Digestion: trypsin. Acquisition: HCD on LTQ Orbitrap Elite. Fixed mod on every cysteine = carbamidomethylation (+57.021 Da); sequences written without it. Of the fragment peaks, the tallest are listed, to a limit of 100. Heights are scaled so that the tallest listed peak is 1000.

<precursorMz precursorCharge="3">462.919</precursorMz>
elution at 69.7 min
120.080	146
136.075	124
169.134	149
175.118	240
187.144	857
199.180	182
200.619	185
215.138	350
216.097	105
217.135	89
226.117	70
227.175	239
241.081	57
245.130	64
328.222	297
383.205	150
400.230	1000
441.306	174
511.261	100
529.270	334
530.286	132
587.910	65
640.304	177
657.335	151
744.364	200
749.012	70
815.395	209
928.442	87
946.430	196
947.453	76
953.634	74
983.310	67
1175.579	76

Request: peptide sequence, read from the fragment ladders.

For the precursor at m/z 462.919 in charge state 3+, the neutral mass is 1385.735 Da.

Starting from water plus a proton (19.018), the y series reads from the C-terminus:
y1 175.118: +156.100 = R
y3 400.230: +225.112 = a gap that may be P + Q (this step gives no order)
y4 529.270: +129.040 = E
y5 657.335: +128.065 = Q
y6 744.364: +87.029 = S
y7 815.395: +71.031 = A
y8 946.430: +131.035 = M
From the final y ion to the whole peptide (MH+): 440.31 = a gap, not read here

b fragments, read from the N-terminus, starting with one proton (1.007):
b2 215.138: +214.131 = a gap that may be L/I + T (this step gives no order)
b3 328.222: +113.084 = L/I
b4 441.306: +113.084 = L/I

From these steps alone: [gap 214.131]LLMASQE[gap 225.112]R. L = Leu or Ile.

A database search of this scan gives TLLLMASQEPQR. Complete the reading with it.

Gap 214.131 -> TL (214.132)
Gap 225.112 -> PQ (225.111)
Its calculated mass is 1385.734 Da, and the precursor gives 1385.735.

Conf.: almost certain, 99%
Interpreted peaks: 175.12 y1 | 187.14 a2 | 199.18 internal LL-CO | 200.62 y3^2+ | 215.14 b2 | 216.10 internal SQ | 217.14 internal LM-CO | 226.12 internal PQ | 227.18 internal LL | 245.13 internal LM | 328.22 b3 | 383.21 y3-NH3 | 400.23 y3 | 441.31 b4 | 511.26 y4-H2O | 529.27 y4 | 640.30 y5-NH3 | 657.34 y5 | 744.36 y6 | 815.40 y7 | 928.44 y8-H2O | 946.43 y8